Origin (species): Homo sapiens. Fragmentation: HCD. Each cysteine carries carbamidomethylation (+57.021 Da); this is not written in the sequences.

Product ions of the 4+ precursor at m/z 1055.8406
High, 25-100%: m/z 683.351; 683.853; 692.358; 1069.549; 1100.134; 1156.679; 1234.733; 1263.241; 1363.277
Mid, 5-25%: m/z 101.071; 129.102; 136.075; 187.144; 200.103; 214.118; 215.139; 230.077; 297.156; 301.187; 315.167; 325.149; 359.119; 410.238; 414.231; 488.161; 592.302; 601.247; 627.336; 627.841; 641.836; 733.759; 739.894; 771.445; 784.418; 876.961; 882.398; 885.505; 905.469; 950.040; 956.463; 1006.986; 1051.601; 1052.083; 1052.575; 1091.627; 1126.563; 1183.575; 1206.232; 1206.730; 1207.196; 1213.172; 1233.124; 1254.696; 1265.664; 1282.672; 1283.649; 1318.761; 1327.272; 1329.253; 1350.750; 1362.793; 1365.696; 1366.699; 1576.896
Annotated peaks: 1350.750 y12 | 1576.896 y14 | 1051.601 y19++ | 1100.134 y20++ | 733.759 y20+++ | 1156.679 y21++ | 771.445 y21+++ | 1206.232 y22++ | 1234.733 y23++ | 1263.241 y24++ | 1327.272 y25++ | 1362.793 y26++ | 230.077 b2 | 359.119 b3 | 488.161 b4 | 601.247 b5 | 956.463 b8 | 1069.549 b9 | 1126.563 b10 | 1183.575 b11 | 592.302 b11++ | 1282.672 b12 | 641.836 b12++ | 692.358 b13++ | 784.418 b15++ | 876.961 b17++ | 905.469 b18++ | 1091.627 y20-NH3++ | 1254.696 y24-NH3++ | 1318.761 y25-NH3++ | 1365.696 b13-H2O | 1366.699 b13-NH3 | 683.351 b13-H2O++ | 683.853 b13-NH3++ | 739.894 b14-H2O++ | 187.144 int. TI-CO | 200.103 int. AQ | 214.118 int. GGV | 215.139 int. TI | 315.167 int. GGVT | 414.231 int. TIAQ | 101.071 imm. Q | 1206.730 y22++ 13C
Rank 1: NDEELNKLLGGVTIAQGGVLPNIQAVLLPKKTESHKPGKN
Assignment confidence: confident
Not ruled out: n/a
PTMs: none
Mass error: +0.1 ppm
Share of listed intensity explained: 78%
Cleavages seen: 20 of 39
Taxon: Homo sapiens
Stretches of unproven order: N1-D2, N6-L8, N22-V26, P29-N40